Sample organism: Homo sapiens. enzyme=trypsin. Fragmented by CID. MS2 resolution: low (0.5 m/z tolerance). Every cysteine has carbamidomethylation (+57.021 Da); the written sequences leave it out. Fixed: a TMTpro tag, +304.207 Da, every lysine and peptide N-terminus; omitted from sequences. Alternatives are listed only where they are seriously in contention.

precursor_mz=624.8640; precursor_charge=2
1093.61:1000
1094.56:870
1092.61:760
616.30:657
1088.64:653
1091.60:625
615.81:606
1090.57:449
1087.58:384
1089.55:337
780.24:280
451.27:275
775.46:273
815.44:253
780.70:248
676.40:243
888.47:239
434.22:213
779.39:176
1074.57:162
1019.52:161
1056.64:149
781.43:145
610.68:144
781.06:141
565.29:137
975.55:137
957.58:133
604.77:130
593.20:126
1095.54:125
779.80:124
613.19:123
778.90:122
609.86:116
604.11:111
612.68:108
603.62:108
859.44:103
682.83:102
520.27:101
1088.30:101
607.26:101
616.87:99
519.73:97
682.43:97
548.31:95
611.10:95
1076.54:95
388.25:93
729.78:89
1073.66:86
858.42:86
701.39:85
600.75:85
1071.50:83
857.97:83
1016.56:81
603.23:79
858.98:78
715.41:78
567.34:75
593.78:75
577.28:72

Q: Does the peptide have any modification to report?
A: No reportable modification.

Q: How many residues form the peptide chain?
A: Its length is 8 residues.

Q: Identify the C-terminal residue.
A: R = arginine.

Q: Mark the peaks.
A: 434.22 (b1); 520.27 (a2); 548.31 (b2); 616.30 (prec-H2O^2); 676.40 (b3); 701.39 (y6); 775.46 (b4); 815.44 (y7); 888.47 (b5); 957.58 (b6-H2O); 975.55 (b6); 1056.64 (b7-H2O); 1074.57 (b7)

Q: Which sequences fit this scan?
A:
1. ENQVLSVR 99%

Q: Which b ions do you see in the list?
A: b1, b2, b3, b4, b5, b6 and b7.